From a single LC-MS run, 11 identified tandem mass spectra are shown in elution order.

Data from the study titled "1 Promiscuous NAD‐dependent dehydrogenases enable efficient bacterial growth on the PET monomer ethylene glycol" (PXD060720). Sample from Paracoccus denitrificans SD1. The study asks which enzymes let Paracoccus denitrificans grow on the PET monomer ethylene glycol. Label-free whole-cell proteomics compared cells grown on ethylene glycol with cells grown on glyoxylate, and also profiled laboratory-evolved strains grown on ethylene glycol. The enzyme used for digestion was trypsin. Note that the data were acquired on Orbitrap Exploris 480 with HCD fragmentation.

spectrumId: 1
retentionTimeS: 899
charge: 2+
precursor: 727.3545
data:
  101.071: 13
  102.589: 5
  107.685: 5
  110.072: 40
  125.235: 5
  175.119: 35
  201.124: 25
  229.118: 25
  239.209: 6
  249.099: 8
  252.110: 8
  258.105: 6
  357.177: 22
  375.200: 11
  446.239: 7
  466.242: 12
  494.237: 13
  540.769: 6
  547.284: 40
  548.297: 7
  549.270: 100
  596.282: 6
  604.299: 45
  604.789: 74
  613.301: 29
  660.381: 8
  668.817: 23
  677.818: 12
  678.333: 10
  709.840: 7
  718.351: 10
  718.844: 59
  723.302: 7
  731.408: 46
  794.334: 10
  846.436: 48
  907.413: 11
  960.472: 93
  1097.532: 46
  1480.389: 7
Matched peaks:
mz,ion
175.12,y1 +R
375.20,y3 +AE
446.24,y4 +A
547.28,y5 +T
731.41,y7 +AI
846.44,y8 +D
960.47,y9 +N
1097.53,y10 +H
549.27,y10^2
613.30,y11^2 +Q
677.82,y12^2 +E
229.12,b2 +VE
357.18,b3 +Q
494.24,b4 +H
723.30,b6 +ND
794.33,b7 +A
907.41,b8 +I
604.30,y11-H2O^2
604.79,y11-NH3^2
668.82,y12-H2O^2
201.12,a2
466.24,a4
718.35,parent-H2O^2
718.84,parent-NH3^2
252.11,int. HN
101.07,immonium Q
110.07,immonium H
Likeliest peptide: VEQHNDAITAAER - very high, 99%

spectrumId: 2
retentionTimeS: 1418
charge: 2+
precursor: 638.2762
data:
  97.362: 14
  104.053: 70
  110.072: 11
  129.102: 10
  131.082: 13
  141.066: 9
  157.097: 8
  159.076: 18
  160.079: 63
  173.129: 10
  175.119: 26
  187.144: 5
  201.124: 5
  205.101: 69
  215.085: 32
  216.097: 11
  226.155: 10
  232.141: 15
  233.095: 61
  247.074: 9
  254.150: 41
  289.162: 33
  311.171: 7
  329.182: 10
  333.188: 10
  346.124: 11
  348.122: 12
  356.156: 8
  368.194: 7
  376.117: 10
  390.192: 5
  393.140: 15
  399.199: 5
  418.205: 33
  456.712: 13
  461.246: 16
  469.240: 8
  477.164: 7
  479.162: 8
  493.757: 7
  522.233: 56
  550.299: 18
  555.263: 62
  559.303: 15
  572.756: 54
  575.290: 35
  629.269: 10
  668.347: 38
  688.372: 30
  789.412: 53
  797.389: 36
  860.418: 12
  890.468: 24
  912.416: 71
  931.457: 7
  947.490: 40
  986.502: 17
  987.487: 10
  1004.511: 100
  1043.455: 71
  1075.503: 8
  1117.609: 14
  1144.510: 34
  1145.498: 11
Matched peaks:
mz,ion
175.12,y1 +R
289.16,y2 +N
418.21,y3 +E
555.26,y4 +H
668.35,y5 +L
797.39,y6 +E
399.20,y6^2
912.42,y7 +D
456.71,y7^2
1043.46,y8 +M
522.23,y8^2
1144.51,y9 +T
572.76,y9^2
233.10,b2 +MT
479.16,b4 +MD
390.19,y6-H2O^2
215.09,b2-H2O
346.12,b3-H2O
205.10,a2
629.27,parent-H2O^2
247.07,int. MD
348.12,int. TMD
376.12,int. MDE
477.16,int. TMDE
104.05,immonium M
110.07,immonium H
Likeliest peptide: MTMDELHENR - very high, 99%
Likely also present: GTLGGTTLNQTGR (2+, m/z 638.34): b2 159.08, y2 232.14, b4 329.18, y3 333.19, y4 461.25, y5 575.29, y6 688.37, y8 890.47, y9 947.49, y10 1004.51

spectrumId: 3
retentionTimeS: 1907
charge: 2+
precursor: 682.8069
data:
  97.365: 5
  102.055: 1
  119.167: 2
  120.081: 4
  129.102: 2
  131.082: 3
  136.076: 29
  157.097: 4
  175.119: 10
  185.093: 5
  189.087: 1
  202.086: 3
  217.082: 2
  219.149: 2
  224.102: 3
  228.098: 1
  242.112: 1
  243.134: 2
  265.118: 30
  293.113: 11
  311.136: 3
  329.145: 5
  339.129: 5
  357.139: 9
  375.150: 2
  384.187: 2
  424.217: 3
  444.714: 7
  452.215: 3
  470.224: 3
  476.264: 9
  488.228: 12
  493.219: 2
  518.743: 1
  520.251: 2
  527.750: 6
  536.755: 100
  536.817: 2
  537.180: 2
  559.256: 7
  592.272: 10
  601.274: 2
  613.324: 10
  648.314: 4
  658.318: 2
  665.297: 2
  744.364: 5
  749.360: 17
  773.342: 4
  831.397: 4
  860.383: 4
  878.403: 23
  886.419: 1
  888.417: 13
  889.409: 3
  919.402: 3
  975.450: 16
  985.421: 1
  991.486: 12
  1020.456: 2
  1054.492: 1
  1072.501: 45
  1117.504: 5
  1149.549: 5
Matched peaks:
mz,ion
175.12,y1 +R
476.26,y4 +GLM
613.32,y5 +H
744.36,y6 +M
831.40,y7 +S
888.42,y8 +G
444.71,y8^2
975.45,y9 +S
488.23,y9^2
1072.50,y10 +P
536.76,y10^2
601.27,y11^2 +E
293.11,b2 +YE
1054.49,y10-H2O
527.75,y10-H2O^2
592.27,y11-H2O^2
265.12,a2
157.10,int. PS-CO
185.09,int. PS
224.10,int. PSG-H2O
242.11,int. PSG
329.15,int. PSGS
102.06,immonium E
136.08,immonium Y
Likeliest peptide: YEPSGSMHGLMR - very high, 99%

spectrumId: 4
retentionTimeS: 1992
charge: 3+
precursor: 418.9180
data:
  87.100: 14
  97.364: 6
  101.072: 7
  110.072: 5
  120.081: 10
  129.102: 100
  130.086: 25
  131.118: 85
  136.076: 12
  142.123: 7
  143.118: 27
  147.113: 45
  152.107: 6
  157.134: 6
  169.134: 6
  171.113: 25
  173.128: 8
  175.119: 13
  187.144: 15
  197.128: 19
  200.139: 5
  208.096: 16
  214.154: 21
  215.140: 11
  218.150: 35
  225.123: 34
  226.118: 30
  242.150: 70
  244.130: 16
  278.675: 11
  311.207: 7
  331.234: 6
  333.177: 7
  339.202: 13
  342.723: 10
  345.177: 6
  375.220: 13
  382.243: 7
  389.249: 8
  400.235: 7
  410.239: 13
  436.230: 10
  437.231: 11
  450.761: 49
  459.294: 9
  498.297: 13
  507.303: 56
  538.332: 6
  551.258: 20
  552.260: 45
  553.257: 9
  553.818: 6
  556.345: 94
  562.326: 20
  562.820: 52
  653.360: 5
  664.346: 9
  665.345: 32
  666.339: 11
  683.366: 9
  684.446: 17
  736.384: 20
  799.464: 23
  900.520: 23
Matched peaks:
mz,ion
147.11,y1 +K
218.15,y2 +A
331.23,y3 +L
459.29,y5 +GA
556.35,y6 +P
278.68,y6^2
684.45,y7 +K
342.72,y7^2
799.46,y8 +D
400.24,y8^2
900.52,y9 +T
450.76,y9^2
507.30,y10^2 +L
242.15,b2 +LQ
129.10,y1-H2O
130.09,y1-NH3
200.14,y2-H2O
498.30,y10-H2O^2
562.33,y11-H2O^2
562.82,y11-NH3^2
225.12,b2-NH3
214.15,a2
187.14,int. LT-CO
197.13,int. LT-H2O
215.14,int. LT
226.12,int. PGA
244.13,int. DK
339.20,int. PGAL
345.18,int. TDK
410.24,int. PGALA
101.07,immonium Q
Likeliest peptide: LQLTDKPGALAK - very high, 99%

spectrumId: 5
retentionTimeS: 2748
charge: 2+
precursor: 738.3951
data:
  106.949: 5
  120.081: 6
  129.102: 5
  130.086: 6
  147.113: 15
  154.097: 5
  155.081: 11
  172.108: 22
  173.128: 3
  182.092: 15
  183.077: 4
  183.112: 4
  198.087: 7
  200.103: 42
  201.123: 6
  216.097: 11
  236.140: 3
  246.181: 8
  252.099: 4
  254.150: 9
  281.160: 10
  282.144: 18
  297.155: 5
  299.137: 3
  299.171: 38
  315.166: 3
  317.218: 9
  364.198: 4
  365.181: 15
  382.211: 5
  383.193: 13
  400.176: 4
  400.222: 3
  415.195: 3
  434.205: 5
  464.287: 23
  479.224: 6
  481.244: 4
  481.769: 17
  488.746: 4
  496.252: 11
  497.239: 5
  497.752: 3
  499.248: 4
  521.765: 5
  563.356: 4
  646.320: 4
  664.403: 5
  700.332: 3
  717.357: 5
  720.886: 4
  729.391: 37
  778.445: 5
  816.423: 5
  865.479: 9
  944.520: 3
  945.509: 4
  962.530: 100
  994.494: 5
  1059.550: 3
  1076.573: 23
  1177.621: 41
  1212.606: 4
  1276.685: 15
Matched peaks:
mz,ion
147.11,y1 +K
246.18,y2 +V
317.22,y3 +A
464.29,y4 +F
563.36,y5 +V
664.40,y6 +T
778.45,y7 +N
865.48,y8 +S
962.53,y9 +P
481.77,y9^2
1076.57,y10 +N
1177.62,y11 +T
1276.69,y12 +V
200.10,b2 +QA
299.17,b3 +V
400.22,b4 +T
129.10,y1-H2O
130.09,y1-NH3
944.52,y9-H2O
945.51,y9-NH3
1059.55,y10-NH3
182.09,b2-H2O
183.08,b2-NH3
281.16,b3-H2O
282.14,b3-NH3
382.21,b4-H2O
383.19,b4-NH3
496.25,b5-H2O
497.24,b5-NH3
994.49,b10-H2O
1212.61,b12-H2O
172.11,a2
729.39,parent-H2O^2
173.13,int. VT-CO
183.11,int. VT-H2O
198.09,int. TN-H2O
201.12,int. VT
216.10,int. TN
297.16,int. VTN-H2O
299.14,int. NPS
315.17,int. VTN
499.25,int. PSNTV
646.32,int. PSNTVF
120.08,immonium F
Likeliest peptide: QAVTNPSNTVFAVK - very high, 99%

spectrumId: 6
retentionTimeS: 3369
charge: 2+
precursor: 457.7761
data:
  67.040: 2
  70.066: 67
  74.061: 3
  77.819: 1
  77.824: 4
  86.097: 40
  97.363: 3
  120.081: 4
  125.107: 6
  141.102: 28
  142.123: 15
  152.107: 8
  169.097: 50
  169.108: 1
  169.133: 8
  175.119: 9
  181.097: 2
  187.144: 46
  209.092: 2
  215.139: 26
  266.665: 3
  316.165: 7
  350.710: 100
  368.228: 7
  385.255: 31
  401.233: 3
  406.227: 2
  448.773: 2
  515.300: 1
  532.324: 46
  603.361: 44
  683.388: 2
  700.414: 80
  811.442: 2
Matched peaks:
mz,ion
175.12,y1 +R
385.26,y3 +PL
532.32,y4 +F
266.67,y4^2
603.36,y5 +A
700.41,y6 +P
350.71,y6^2
401.23,y7^2 +T
215.14,b2 +LT
368.23,y3-NH3
515.30,y4-NH3
683.39,y6-NH3
187.14,a2
448.77,parent-H2O^2
141.10,int. PA-CO
169.10,int. PA
316.17,int. PAF
70.07,immonium P
74.06,immonium T
86.10,immonium L/I
120.08,immonium F
Likeliest peptide: LTPAFPLR - very high, 99%

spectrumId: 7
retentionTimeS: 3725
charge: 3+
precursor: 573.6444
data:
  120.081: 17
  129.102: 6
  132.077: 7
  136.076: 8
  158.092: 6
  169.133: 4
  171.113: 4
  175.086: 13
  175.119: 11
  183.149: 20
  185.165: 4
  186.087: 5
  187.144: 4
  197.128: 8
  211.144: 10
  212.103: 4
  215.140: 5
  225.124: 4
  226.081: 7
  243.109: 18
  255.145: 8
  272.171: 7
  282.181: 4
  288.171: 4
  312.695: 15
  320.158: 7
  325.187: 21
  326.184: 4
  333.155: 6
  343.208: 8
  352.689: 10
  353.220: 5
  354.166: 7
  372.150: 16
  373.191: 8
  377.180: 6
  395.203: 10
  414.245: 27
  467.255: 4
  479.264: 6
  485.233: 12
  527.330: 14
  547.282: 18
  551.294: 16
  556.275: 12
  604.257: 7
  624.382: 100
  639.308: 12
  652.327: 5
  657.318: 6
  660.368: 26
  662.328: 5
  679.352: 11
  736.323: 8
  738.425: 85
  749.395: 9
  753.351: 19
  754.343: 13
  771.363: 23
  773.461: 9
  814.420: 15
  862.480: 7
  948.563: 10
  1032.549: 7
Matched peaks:
mz,ion
175.12,y1 +R
272.17,y2 +P
343.21,y3 +A
414.25,y4 +A
527.33,y5 +L
624.38,y6 +P
312.70,y6^2
738.43,y7 +N
948.56,y9 +PL
243.11,b2 +NQ
372.15,b3 +E
485.23,b4 +L
556.28,b5 +A
657.32,b6 +T
771.36,b7 +N
158.09,y1-NH3
255.15,y2-NH3
326.18,y3-NH3
226.08,b2-NH3
639.31,b6-H2O
753.35,b7-H2O
754.34,b7-NH3
183.15,int. PL-CO
211.14,int. PL
212.10,int. NP
282.18,int. PLA
325.19,int. NPL
353.22,int. PLAA
Likeliest peptide: NQELATNPLNPLAAPR - very high, 99%

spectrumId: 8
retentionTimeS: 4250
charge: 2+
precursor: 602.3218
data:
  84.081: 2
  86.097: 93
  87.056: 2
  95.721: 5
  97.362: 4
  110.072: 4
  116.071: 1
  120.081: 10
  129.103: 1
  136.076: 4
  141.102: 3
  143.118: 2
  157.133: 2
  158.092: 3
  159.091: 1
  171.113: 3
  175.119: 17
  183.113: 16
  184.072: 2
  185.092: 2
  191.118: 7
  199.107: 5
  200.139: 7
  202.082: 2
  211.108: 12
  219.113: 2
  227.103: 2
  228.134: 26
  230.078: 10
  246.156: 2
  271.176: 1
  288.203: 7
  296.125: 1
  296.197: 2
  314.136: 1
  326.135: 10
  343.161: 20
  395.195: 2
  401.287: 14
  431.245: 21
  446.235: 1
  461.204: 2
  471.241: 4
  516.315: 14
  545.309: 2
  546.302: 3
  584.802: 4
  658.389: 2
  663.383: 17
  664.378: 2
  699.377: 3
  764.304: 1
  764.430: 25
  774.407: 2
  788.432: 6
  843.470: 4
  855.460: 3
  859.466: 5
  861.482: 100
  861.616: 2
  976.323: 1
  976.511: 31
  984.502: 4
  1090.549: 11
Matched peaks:
mz,ion
175.12,y1 +R
288.20,y2 +L
401.29,y3 +L
516.32,y4 +D
663.38,y5 +F
764.43,y6 +T
861.48,y7 +P
431.25,y7^2
976.51,y8 +D
1090.55,y9 +N
228.13,b2 +LN
343.16,b3 +D
158.09,y1-NH3
271.18,y2-NH3
843.47,y7-H2O
211.11,b2-NH3
326.14,b3-NH3
200.14,a2
171.11,int. PT-CO
199.11,int. PT
202.08,int. ND-CO
230.08,int. ND
296.13,int. DPT-H2O
314.14,int. DPT
461.20,int. DPTF
86.10,immonium L/I
87.06,immonium N
120.08,immonium F
Likeliest peptide: LNDPTFDLLR - very high, 99%

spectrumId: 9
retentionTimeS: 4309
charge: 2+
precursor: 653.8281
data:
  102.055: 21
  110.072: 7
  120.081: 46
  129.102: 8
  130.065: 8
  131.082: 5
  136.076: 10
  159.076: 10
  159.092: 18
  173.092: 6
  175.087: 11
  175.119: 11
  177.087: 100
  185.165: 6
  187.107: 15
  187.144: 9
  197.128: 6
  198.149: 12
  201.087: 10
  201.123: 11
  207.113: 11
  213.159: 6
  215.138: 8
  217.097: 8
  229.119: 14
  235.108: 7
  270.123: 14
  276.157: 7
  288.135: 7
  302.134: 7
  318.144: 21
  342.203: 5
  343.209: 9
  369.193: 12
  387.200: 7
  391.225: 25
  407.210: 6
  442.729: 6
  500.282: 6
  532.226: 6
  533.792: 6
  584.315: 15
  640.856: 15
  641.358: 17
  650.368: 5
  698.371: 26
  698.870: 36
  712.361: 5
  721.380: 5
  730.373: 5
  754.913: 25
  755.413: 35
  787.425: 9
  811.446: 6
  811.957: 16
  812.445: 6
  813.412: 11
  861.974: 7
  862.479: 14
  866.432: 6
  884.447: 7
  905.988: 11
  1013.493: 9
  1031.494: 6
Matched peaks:
mz,ion
177.09,y2 +SA
276.16,y3 +V
288.14,b2 +WT
387.20,b3 +V
500.28,b4 +L
730.37,b6 +TE
1031.49,b9 +TAE
159.08,y2-H2O
270.12,b2-H2O
369.19,b3-H2O
712.36,b6-H2O
813.41,b7-H2O
884.45,b8-H2O
1013.49,b9-H2O
302.13,int. ETA
102.06,immonium E
159.09,immonium W
Likeliest peptide: WTVLTETAEVSA - very high, 99%

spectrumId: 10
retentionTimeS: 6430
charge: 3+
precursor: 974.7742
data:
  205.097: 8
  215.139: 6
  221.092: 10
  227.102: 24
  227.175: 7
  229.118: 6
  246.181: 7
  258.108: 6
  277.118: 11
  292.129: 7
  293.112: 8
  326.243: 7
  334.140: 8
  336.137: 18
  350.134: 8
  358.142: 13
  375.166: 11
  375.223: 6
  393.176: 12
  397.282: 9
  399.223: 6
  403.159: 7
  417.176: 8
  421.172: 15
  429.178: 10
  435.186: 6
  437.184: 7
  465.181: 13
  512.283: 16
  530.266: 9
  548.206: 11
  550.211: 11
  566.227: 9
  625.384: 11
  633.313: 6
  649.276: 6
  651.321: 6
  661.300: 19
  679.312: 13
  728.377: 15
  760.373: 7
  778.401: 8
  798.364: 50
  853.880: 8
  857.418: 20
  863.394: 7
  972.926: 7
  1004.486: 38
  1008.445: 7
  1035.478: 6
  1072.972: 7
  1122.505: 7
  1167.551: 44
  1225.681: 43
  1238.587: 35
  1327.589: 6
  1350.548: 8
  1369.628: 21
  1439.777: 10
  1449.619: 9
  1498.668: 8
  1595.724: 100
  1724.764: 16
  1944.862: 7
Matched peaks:
mz,ion
246.18,y2 +VK
375.22,y3 +E
512.28,y4 +H
728.38,y6 +CL
857.42,y7 +E
1004.49,y8 +F
1167.55,y9 +Y
1238.59,y10 +A
1369.63,y11 +M
1498.67,y12 +E
1595.72,y13 +P
798.36,y13^2
1724.76,y14 +E
1944.86,y16 +GY
972.93,y16^2
1008.45,y17^2 +A
1072.97,y18^2 +E
1122.51,y19^2 +V
336.14,b3 +MGF
465.18,b4 +E
566.23,b5 +T
679.31,b6 +L
1035.48,b10
1327.59,b12 +YE
853.88,y14-H2O^2
661.30,b6-H2O
760.37,b7-H2O
437.18,a4
651.32,a6
205.10,int. GF
215.14,int. TL
221.09,int. GY
227.10,int. EP
229.12,int. VE
258.11,int. EAG
277.12,int. FE
292.13,int. AGY
293.11,int. YE
334.14,int. GFE
350.13,int. GYE
358.14,int. PEM
421.17,int. EAGY
429.18,int. PEMA
435.19,int. GFET
Likeliest peptide: MGFETLVEAGYEPEMAYFECLHEVK - high, 90%

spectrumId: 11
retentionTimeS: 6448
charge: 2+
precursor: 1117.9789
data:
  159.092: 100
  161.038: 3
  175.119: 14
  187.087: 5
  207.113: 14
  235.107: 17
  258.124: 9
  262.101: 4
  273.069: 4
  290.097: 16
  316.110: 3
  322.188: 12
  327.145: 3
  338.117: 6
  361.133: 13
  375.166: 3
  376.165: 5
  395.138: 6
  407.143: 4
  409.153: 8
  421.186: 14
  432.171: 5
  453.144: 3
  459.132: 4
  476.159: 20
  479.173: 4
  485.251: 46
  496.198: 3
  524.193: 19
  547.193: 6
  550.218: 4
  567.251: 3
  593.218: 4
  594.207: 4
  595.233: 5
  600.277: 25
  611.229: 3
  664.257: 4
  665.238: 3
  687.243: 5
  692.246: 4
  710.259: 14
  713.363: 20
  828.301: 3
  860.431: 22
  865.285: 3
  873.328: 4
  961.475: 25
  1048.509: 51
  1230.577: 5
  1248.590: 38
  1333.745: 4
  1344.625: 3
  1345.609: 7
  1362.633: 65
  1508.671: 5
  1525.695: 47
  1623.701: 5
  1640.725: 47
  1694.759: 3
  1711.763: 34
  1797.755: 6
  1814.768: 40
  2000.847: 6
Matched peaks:
mz,ion
175.12,y1 +R
322.19,y2 +F
485.25,y3 +Y
600.28,y4 +D
713.36,y5 +L
860.43,y6 +F
961.48,y7 +T
1048.51,y8 +S
1248.59,y10 +EA
1362.63,y11 +N
1525.70,y12 +Y
1640.73,y13 +D
1711.76,y14 +A
1814.77,y15 +C
2000.85,y16 +W
235.11,b2 +YA
421.19,b3 +W
524.19,b4 +C
595.23,b5 +A
710.26,b6 +D
873.33,b7 +Y
1230.58,y10-H2O
1344.63,y11-H2O
1345.61,y11-NH3
1508.67,y12-NH3
1623.70,y13-NH3
1797.76,y15-NH3
692.25,b6-H2O
207.11,a2
496.20,a4
258.12,int. AW
262.10,int. WC-CO
290.10,int. WC
361.13,int. AWC
432.17,int. AWCA
453.14,int. CADY
476.16,int. WCAD
159.09,immonium W
Likeliest peptide: YAWCADYNEASTFLDYFR - high, 90%